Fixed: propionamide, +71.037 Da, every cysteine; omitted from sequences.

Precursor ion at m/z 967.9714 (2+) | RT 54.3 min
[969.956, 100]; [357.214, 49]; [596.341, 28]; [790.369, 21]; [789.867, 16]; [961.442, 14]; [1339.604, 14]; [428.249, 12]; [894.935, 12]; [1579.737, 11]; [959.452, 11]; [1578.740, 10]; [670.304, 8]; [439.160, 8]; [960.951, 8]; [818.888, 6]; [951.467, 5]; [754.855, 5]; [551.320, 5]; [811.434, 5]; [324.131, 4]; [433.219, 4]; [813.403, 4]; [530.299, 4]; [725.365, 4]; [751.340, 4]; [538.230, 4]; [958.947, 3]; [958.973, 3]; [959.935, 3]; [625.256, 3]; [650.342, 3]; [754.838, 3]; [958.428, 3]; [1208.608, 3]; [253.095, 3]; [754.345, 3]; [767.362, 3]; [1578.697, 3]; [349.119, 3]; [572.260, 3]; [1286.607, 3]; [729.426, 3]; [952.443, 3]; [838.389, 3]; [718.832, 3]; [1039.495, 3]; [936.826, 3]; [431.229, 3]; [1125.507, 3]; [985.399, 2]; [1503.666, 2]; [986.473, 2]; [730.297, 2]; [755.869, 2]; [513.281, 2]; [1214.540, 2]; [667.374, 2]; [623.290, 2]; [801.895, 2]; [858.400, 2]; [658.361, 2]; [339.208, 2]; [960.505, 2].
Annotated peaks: 357.214 y3, 596.341 y6, 790.369 b14++ M+1, 789.867 b14++, 1339.604 b11, 428.249 y4, 894.935 b16++, 1579.737 b14 M+1, 959.452 parent-NH3++, 1578.740 b14, 670.304 b11++, 811.434 y9, 813.403 b6, 958.973 parent-H2O++, 650.342 b5, 754.345 b13++, 838.389 b15++, 718.832 b12++, 513.281 b4, 667.374 y7
Best candidate: WLNVHYHCSGAPAAPLQ 99%
PTMs: only the fixed ones
Calculated monoisotopic mass: 1933.9257 Da
Share of listed intensity explained: 46%
Cleavages seen: 11 of 16
From protein: Calcium/calmodulin-dependent protein kinase type II subunit gamma (CAMK2G, Q13555)
Protein positions: 542-558
Organism: Homo sapiens
Observed mass: 1933.928 Da
Residues the ladder does not order: W1-V4, H7-C8, S9-G10

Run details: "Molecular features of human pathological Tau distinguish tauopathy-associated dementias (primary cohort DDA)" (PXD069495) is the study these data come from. The sample originates from Homo sapiens. Experimental condition: material: cerebral cortex; clinical group: chronic traumatic encephalopathy; extract: sarkosyl-insoluble fraction. Protein cleavage by trypsin. The data come from timsTOF Pro.